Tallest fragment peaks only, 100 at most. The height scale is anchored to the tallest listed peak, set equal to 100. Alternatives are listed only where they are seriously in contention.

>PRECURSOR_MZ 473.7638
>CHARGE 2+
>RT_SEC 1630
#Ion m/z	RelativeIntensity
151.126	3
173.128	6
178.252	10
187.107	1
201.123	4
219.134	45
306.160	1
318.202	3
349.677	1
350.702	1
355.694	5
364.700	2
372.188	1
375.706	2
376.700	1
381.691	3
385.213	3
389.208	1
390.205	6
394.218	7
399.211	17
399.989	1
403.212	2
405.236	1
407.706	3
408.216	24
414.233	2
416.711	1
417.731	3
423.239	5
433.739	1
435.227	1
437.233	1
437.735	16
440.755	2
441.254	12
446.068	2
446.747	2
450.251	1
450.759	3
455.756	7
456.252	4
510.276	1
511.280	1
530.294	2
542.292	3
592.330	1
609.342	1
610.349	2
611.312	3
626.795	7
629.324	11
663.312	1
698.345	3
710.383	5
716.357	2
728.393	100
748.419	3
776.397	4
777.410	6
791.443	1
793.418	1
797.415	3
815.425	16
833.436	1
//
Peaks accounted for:
  728.393 b7
  219.134 y2
  408.216 b8^2
  399.211 b8-H2O^2
  815.425 b8
  629.324 b6
  355.694 b7-H2O^2
  423.239 y8^2
  710.383 b7-H2O
  201.123 y2-H2O
  748.419 y7
  797.415 b8-H2O
  318.202 y3
  542.292 b5
  611.312 b6-H2O
  364.700 b7^2
  414.233 y8-H2O^2
  187.107 int. SV
  405.236 y4
  306.160 b6-H2O^2
Putative peptide: TPKNTSVSL
Probability: 0.95
Molecular formula: C40H71N11O15; Theoretical neutral mass: 945.5131 Da; Share of listed intensity explained: 64%; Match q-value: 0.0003; Organism: Homo sapiens; Order taken from the database: K3-T5

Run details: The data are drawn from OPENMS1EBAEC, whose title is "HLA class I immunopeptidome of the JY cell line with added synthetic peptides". This one is from Homo sapiens. Enzyme field: none; sample not digested. Precursors were fragmented using CID.